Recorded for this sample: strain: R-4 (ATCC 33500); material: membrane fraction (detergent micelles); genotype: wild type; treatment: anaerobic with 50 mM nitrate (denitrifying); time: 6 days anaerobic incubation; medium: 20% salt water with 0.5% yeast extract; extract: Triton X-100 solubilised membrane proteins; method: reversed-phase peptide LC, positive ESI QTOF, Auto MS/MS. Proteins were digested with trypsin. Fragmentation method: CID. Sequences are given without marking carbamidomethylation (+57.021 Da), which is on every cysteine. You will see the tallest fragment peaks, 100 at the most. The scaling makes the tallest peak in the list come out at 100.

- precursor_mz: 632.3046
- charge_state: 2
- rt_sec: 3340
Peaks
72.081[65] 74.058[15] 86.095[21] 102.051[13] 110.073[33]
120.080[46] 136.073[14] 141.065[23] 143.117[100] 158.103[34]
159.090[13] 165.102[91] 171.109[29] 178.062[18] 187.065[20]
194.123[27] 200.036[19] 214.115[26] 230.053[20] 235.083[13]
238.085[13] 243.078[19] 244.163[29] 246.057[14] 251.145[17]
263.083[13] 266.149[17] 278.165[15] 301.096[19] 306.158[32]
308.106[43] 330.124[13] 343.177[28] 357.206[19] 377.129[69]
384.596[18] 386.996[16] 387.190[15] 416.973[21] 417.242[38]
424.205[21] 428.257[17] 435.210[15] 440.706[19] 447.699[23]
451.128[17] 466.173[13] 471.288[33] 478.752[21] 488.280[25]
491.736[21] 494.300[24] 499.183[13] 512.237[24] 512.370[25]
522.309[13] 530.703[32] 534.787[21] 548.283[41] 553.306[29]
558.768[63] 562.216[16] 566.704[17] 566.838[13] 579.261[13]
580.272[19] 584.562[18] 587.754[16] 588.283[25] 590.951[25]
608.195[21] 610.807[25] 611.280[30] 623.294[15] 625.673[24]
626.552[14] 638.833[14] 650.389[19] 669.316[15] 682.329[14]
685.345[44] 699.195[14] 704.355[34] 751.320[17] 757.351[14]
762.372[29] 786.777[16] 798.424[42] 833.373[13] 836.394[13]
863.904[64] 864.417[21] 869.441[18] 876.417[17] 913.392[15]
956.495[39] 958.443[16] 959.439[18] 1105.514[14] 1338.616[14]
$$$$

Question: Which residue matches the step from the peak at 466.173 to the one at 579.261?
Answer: Gap of 113.088 observed, consistent with residue mass 113.084 for leucine or isoleucine (L/I).

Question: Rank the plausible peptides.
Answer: FCSALHLEMR, confident, 99%

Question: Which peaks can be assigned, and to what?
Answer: {"immonium L/I": 86.10, "immonium H": 110.07, "immonium F": 120.08, "y_2": 306.16, "b_2": 308.11, "y_5²⁺": 343.18, "b_3-H2O": 377.13, "y_3": 435.21, "b_4": 466.17, "y_8²⁺": 478.75, "y_4": 548.28, "y_9²⁺": 558.77, "b_5": 579.26, "parent-H2O²⁺": 623.29, "y_5": 685.35, "y_6": 798.42, "y_8": 956.50, "b_8": 958.44, "b_8 iso1": 959.44}

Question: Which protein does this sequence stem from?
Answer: Nitrous-oxide reductase (nosZ, I3R9L6), residues 652 to 661.

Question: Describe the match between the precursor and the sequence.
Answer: The deviation from the calculated m/z of 632.3023 is +3.7 ppm.

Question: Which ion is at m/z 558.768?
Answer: The signal at m/z 558.768 is annotated y_9²⁺: the last 9 residues (CSALHLEMR), charge 2+.